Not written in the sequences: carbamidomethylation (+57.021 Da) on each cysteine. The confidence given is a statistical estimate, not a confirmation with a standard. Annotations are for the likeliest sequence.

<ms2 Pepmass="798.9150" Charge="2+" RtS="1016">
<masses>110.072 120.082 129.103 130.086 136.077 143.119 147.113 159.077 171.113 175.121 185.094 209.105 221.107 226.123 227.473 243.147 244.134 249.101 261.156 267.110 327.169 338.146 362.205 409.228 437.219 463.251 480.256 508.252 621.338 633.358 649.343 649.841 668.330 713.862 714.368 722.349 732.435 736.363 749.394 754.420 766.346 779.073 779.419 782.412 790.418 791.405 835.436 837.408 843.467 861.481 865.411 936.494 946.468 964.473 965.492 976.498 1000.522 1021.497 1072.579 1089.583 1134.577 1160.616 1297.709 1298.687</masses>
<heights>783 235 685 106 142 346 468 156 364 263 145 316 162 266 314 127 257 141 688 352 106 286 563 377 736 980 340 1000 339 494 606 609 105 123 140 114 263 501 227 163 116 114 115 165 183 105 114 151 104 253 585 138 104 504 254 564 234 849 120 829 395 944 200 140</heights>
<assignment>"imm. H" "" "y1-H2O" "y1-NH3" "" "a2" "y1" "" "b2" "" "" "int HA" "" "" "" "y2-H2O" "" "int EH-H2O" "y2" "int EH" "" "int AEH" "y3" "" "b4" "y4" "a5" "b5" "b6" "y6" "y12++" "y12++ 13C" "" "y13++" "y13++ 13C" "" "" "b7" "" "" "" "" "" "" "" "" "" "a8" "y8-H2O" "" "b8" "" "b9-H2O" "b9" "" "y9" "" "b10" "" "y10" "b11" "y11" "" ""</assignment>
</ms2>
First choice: VAEHALDEVGITTNK
Reliability: almost certain
Modifications: none
Theoretical neutral mass: 1595.8155 Da
Mass error: -0.0 ppm
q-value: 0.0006
Neutral mass: 1595.815 Da

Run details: The enzyme used for digestion was trypsin. Instrument = Q Exactive HF; fragmentation = HCD.